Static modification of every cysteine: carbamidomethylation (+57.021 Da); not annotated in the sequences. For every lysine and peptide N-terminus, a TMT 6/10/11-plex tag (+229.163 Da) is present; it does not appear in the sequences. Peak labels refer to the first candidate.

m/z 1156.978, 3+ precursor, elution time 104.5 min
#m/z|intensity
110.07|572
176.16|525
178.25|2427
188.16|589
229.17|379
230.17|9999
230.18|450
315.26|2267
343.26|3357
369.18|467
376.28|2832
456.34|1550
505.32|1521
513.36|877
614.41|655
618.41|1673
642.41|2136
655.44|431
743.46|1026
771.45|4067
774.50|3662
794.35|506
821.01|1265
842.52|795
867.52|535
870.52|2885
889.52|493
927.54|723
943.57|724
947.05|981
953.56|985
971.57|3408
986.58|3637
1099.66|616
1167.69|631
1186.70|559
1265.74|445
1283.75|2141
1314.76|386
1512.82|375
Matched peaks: 376.28: y1, 505.32: y2, 618.41: y3, 774.50: y5, 889.52: y6, 986.58: y7, 1099.66: y8, 1186.70: y9, 1283.75: y10, 821.01: y11^2+, 947.05: y13^2+, 343.26: b1, 456.34: b2, 513.36: b3, 642.41: b4, 771.45: b5, 870.52: b6, 971.57: b7, 1167.69: b9, 1314.76: b10, 1265.74: y10-H2O, 953.56: b7-H2O, 1512.82: b12-CH4SO, 315.26: a1, 614.41: a4, 743.46: a5, 842.52: a6, 943.57: a7, 369.18: int PDGV, 655.44: int KPSL, 110.07: imm(H), 230.17: cleaved tag
Rank 1: ILGEEVTPVFM[Oxidation]DHDKPSLPDGVLEK, 99%
Modifications: oxidation on M11
Chemical formula: C148[13C]12H257N32[15N]3O47S
Calculated monoisotopic mass: 3467.8830 Da
Explained intensity: 90%
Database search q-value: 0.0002
Source protein: Cobalamin (Vitamin B12) biosynthesis CbiX protein (Dhaf_1302, B8G240)
Protein positions: 31-55
Taxon: Desulfitobacterium hafniense
Neutral mass: 3467.912 Da
Order not fixed by the main ion series: P8-V9, M11-D12, H13-D14, G21-V22

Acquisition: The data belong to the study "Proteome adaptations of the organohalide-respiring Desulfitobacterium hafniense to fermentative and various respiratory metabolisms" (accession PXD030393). Source species: Desulfitobacterium hafniense DCB-2. Sample conditions: strain: DCB-2; material: cells; extract: OFF-Gel peptide fraction; fraction: 01. Proteins were cut into peptides with trypsin. Precursors were fragmented using HCD; instrument: Orbitrap Fusion Lumos.